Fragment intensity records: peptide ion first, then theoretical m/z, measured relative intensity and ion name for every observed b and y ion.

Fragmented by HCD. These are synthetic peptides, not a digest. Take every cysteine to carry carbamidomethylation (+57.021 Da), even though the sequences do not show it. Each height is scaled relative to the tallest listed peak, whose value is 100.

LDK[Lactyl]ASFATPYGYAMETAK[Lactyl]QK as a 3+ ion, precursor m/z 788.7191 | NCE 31
147.113	93	y1
229.118	22	b2
275.171	30	y2
294.155	19	b5++
429.234	100	b3
454.231	20	y7++
475.287	95	y3
500.271	49	b4
502.258	33	b9++
546.325	58	y4
647.372	71	y5
681.324	15	y11++
729.850	34	y12++
734.372	12	b6
776.415	69	y6
780.374	18	y13++
805.409	23	b7
906.457	31	b8
907.455	83	y7
978.492	85	y8
1003.509	8	b9
1068.520	4	y18++
1141.556	28	y9
1166.573	6	b10
1198.577	30	y10
1458.693	19	y12

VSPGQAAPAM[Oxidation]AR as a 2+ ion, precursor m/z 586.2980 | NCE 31
175.119	24	y1
187.108	12	b2
246.156	4	y2
284.160	2	b3
316.663	4	y6++
341.182	4	b4
393.191	1	y3
416.211	12	y8++
464.229	6	y4
469.241	2	b5
493.248	100	y10++
536.764	11	y11++
540.278	2	b6
561.281	91	y5
632.318	34	y6
703.356	69	y7
831.414	14	y8
888.436	21	y9
985.488	10	y10

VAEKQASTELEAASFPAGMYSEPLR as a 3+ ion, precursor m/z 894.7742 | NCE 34
171.113	7	b2
175.119	39	y1
288.203	22	y2
300.155	5	b3
428.250	4	b4
514.298	18	y4
601.330	6	y5
895.434	100	y7
934.448	5	y17++
1496.720	6	y14

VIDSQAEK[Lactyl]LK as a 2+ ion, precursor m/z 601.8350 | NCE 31
147.113	39	y1
213.160	38	b2
260.197	8	y2
328.187	9	b3
394.729	2	y6++
415.219	3	b4
460.313	14	y3
495.759	1	y8++
552.301	2	y9++
589.356	5	y4
614.314	4	b6
660.393	9	y5
788.451	5	y6
875.483	22	y7
990.510	100	y8
1056.557	1	b9
1103.594	10	y9

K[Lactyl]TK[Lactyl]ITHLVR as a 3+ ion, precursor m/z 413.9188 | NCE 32
175.119	66	y1
251.647	2	b3++
262.669	27	y4++
302.171	65	b2
313.193	36	y5++
358.713	2	b5++
369.735	19	y6++
387.271	62	y3
427.243	5	b6++
469.793	100	y7++
502.287	12	b3
520.317	88	y8++
524.330	60	y4
615.371	8	b4
625.378	86	y5
716.419	2	b5
738.462	49	y6
938.578	1	y7

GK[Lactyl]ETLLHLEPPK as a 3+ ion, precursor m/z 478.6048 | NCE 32
147.113	42	y1
171.113	17	y3++
194.097	4	b3++
244.166	30	y2
258.145	63	b2
341.218	100	y3
360.706	18	y6++
426.235	4	b7++
470.261	33	y4
473.790	9	y8++
488.235	7	b4
524.313	8	y9++
547.298	2	b9++
583.345	8	y5
588.835	26	y10++
595.824	4	b10++
720.404	21	y6
833.488	26	y7
946.572	14	y8
964.546	3	b8

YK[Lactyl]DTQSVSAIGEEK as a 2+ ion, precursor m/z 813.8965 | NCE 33
147.113	19	y1
276.155	20	y2
364.187	56	b2
462.219	70	y4
479.214	36	b3
526.748	8	b9++
575.304	38	y5
580.261	15	b4
646.341	30	y6
733.373	72	y7
832.441	16	y8
919.473	62	y9
1047.532	24	y10
1148.579	38	y11
1263.606	100	y12

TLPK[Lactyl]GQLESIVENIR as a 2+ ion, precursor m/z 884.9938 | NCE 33
175.119	10	y1
215.139	6	b2
288.203	4	y2
312.192	1	b3
402.246	10	y3
512.308	1	b4
531.289	12	y4
630.357	15	y5
697.388	1	b6
729.402	4	y12++
743.441	8	y6
777.928	100	y13++
810.472	1	b7
830.473	33	y7
834.470	1	y14++
939.515	2	b8
959.516	37	y8
1072.600	36	y9
1200.658	14	y10
1257.680	96	y11
1457.796	15	y12
1554.849	27	y13

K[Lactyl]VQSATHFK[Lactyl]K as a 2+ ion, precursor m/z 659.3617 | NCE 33
147.113	16	y1
300.192	54	b2
347.229	34	y2
428.250	23	b3
509.769	5	y8++
631.356	37	y4
732.404	26	y5
803.441	22	y6
824.426	6	b7
890.473	84	y7
971.495	12	b8
1018.532	100	y8
1117.600	34	y9
1171.611	8	b9

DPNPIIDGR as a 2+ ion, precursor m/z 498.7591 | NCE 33
175.119	12	y1
213.087	22	b2
232.140	40	y2
327.130	6	b3
335.698	15	y6++
347.167	17	y3
392.719	1	y7++
424.183	1	b4
441.246	1	y8++
460.251	23	y4
537.267	1	b5
573.336	16	y5
670.388	100	y6
784.431	18	y7

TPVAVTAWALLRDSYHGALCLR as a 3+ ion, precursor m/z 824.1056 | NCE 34
175.119	60	y1
199.108	28	b2
288.203	33	y2
298.176	15	b3
369.213	10	b4
569.329	100	b6
951.494	45	y16++
1460.743	34	y12

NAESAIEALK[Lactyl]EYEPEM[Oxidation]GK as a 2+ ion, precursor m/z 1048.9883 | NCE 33
186.087	23	b2
315.130	16	b3
351.170	14	y3
473.199	15	b5
577.265	100	y5
706.308	13	y6
786.363	11	b8
869.371	10	y7
899.447	9	b9
998.414	19	y8
1198.530	20	y9
1511.693	14	y12

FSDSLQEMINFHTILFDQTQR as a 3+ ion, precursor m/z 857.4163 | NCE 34
175.119	64	y1
235.108	51	b2
303.178	5	y2
350.135	23	b3
404.225	13	y3
437.167	20	b4
532.284	77	y4
629.831	13	y10++
647.311	27	y5
760.386	18	y12++
794.379	51	y6
816.928	9	y13++
882.448	16	y14++
907.463	75	y7
946.970	17	y15++
1010.999	10	y16++
1020.547	60	y8
1067.541	7	y17++
1121.595	100	y9
1168.571	9	y19++
1258.654	64	y10
1405.722	28	y11
1519.765	31	y12
1632.849	14	y13